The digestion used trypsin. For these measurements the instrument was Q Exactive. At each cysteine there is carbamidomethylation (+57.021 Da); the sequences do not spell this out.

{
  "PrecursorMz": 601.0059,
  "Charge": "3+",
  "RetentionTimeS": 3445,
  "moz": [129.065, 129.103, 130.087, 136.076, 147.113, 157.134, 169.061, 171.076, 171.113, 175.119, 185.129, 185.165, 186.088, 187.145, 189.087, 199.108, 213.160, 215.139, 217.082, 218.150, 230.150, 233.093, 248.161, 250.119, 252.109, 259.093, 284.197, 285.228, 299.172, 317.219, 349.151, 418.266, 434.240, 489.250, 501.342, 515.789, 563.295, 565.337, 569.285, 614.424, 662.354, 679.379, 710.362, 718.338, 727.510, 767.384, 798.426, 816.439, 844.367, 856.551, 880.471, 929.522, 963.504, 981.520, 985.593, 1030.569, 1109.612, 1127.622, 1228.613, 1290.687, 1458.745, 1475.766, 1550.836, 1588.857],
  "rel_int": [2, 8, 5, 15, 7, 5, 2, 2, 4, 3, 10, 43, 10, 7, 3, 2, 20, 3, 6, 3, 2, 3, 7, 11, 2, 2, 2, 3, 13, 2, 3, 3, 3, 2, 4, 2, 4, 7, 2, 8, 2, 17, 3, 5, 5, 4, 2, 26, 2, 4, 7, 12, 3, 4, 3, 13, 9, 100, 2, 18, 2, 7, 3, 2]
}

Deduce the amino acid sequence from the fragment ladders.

Precursor m/z 601.0059 at 3+ works out to 1799.996 Da neutral mass.

y ladder from the C-terminus, baseline water + proton = 19.018:
y1 147.113: +128.095 = K
y2 248.161: +101.048 = T
y4 418.266: +170.105 = a gap (could be A + V, or G + L/I, in either order)
y5 565.337: +147.071 = F
y6 679.379: +114.042 = N
y7 816.439: +137.060 = H
y8 929.522: +113.083 = L/I
y9 1030.569: +101.047 = T
y10 1127.622: +97.053 = P
y11 1290.687: +163.065 = Y
y13 1475.766: +185.079 = a gap (could be A + N, or G + Q, in either order)
y14 1588.857: +113.091 = L/I
Mass difference, last y ion to MH+: 212.15 = a gap (could be L/I + V, in either order)

Combined: <gap 212.15>L<gap 185.079>YPTLHNF<gap 170.105>TK. These steps give only the mass of each gap. I and L are not distinguished.

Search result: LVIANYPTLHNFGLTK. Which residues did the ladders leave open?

- LV: calculated 212.152, observed 212.15
- AN: calculated 185.080, observed 185.079
- GL: calculated 170.106, observed 170.105
Total: 1799.993 Da calculated, 1799.996 Da from the precursor.

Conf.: confident
Annotated peaks: 129.103 (y1-H2O); 130.087 (y1-NH3); 136.076 (Imm-Y); 147.113 (y1); 157.134 (internal-IA-CO); 171.113 (internal-GL); 185.129 (internal-IA); 185.165 (a2); 186.088 (internal-AN); 187.145 (internal-TL-CO); 199.108 (internal-PT); 213.160 (b2); 215.139 (internal-TL); 230.150 (y2-H2O); 248.161 (y2); 252.109 (internal-HN); 284.197 (internal-VIA); 299.172 (internal-IAN); 349.151 (internal-ANY); 418.266 (y4); 515.789 (y9++); 563.295 (internal-PTLHN); 565.337 (y5); 662.354 (y6-NH3); 679.379 (y6); 710.362 (internal-PTLHNF); 798.426 (y7-H2O); 816.439 (y7); 929.522 (y8); 1030.569 (y9); 1109.612 (y10-H2O); 1127.622 (y10); 1290.687 (y11); 1458.745 (y13-NH3); 1475.766 (y13); 1588.857 (y14)